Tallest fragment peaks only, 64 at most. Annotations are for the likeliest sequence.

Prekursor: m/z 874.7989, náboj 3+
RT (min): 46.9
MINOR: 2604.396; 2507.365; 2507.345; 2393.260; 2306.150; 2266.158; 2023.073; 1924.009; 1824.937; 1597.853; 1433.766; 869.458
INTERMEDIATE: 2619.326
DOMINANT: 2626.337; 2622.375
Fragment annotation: 1433.766 = y13; 1824.937 = y16; 1924.009 = y17; 2023.073 = y18; 2266.158 = y20; 2507.345 = y22; 2622.375 = parent
Best candidate: DIKNEVVDIYPTQVKDVMTISSK - 90%
Modified residues: none
Formula: C115H192N28O39S
Theoretical neutral mass: 2621.3622 Da
Precursor mass error: +4.8 ppm
Explained intensity: 69%
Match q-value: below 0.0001
Organism: Chryseobacterium nematophagum
Order taken from the database: I2-K3, N4-E5, D8-Y10, P11-K23

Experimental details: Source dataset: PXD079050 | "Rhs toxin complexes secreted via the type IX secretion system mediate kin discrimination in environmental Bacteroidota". Sample source (organism): Chryseobacterium nematophagum. Conditions of this sample: material: culture supernatant (secreted proteins); genotype: wild type; time: overnight culture; extract: TCA precipitation. The peptides result from digestion with trypsin. The spectra were recorded on timsTOF HT.